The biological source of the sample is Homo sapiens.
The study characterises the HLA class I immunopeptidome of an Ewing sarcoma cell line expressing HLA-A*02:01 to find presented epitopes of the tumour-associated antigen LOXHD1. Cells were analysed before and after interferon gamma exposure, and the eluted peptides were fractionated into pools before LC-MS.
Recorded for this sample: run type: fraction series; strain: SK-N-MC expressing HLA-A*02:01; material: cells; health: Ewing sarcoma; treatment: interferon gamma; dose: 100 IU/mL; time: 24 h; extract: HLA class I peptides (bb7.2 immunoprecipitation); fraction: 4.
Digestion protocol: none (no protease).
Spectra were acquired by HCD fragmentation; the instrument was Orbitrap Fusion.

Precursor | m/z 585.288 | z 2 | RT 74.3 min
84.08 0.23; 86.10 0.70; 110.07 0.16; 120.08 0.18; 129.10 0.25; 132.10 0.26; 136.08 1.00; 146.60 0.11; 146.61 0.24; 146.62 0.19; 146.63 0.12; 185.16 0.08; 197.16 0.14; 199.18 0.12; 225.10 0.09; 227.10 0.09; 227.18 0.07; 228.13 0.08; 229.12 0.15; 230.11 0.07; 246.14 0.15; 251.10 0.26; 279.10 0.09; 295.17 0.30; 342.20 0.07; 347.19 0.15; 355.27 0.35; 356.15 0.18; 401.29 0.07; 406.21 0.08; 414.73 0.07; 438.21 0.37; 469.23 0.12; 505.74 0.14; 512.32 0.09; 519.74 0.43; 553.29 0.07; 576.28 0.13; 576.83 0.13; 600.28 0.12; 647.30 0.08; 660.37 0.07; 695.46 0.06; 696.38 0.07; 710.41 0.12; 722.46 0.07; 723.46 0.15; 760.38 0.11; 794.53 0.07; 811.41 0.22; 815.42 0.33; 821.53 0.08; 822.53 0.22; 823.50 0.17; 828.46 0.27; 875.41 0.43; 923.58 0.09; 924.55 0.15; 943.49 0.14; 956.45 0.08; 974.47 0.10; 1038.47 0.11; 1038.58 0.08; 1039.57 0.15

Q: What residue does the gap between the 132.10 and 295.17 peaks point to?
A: They sit 163.07 apart, and that matches tyrosine (Y) (residue mass 163.06).

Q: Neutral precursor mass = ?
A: (m/z − 1.00728) × 2 = 1168.561 Da.

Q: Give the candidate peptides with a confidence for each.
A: KM[Oxidation]HSFLDYI, 99%

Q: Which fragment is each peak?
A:
84.08 imm(K-NH3)
86.10 imm(L/I)
110.07 imm(H)
120.08 imm(F)
132.10 y1
136.08 imm(Y)
295.17 y2
438.21 b7^2
519.74 b8^2
553.29 precursor-CH4SO^2
576.28 precursor-H2O^2
647.30 b5
696.38 b6-CH4SO
760.38 b6
811.41 b7-CH4SO
875.41 b7
974.47 b8-CH4SO
1038.47 b8
Likely interfering peptide: RLLEPLVTQV/2 at m/z 584.36, with y2 246.14, y3 347.19, b4 512.32, b6 722.46, b7 821.53